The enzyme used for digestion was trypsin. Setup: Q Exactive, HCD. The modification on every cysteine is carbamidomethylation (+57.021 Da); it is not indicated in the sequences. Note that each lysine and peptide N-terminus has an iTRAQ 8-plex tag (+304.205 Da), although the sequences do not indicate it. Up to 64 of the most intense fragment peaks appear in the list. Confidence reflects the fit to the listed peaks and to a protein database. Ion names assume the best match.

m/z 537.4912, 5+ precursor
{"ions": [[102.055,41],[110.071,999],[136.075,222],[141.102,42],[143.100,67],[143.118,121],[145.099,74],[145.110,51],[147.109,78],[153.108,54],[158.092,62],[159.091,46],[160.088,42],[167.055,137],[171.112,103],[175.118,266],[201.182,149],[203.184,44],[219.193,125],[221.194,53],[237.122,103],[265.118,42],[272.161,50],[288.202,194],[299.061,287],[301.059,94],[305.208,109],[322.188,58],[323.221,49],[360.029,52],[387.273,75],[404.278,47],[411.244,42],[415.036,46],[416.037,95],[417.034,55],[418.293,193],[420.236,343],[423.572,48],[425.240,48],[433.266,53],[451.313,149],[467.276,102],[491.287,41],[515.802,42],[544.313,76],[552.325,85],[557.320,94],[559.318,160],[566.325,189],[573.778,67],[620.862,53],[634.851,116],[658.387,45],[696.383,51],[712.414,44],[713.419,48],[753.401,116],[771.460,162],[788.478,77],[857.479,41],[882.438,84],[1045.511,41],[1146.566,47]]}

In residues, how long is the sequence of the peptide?
A total of 21 residues.

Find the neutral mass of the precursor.
First m/z − 1.00728, then × 5: 2682.420 Da.

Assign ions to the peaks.
y_1+ +R = 175.118; y_3+ +LV = 387.273; y_5+ +GD = 559.318; y_6+ +H = 696.383; y_7+ +G = 753.401; y_8+ +E = 882.438; y_9+ +Y = 1045.511; y_10+ +T = 1146.566; y_10++ = 573.778; b_1+ +D = 420.236; b_5++ = 467.276; b_6++ +P = 515.802; b_7++ +T = 566.325; b_8++ +H = 634.851; b_8+++ = 423.572; y_1-NH3+ = 158.092; b_7-H2O++ = 557.320; internal-VA-CO = 143.118; internal-VA = 171.112; internal-TY-CO = 237.122; internal-TY = 265.118; internal-AVT = 272.161; immonium E = 102.055; immonium H = 110.071; immonium Y = 136.075

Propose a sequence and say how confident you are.
1. DLRPFPTHVAVTYEGHGDLVR, secure, 99%

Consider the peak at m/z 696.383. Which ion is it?
m/z 696.383 represents y_6+, namely the last 6 residues (HGDLVR), charge 1+.

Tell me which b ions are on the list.
b1, b5, b6, b7 and b8.

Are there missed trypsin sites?
It has none.

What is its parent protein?
BOP1 N-terminal domain-containing protein (PCOR1329_LOCUS12463, A0ABN9QQ57, Prorocentrum cordatum), residues 72 to 92.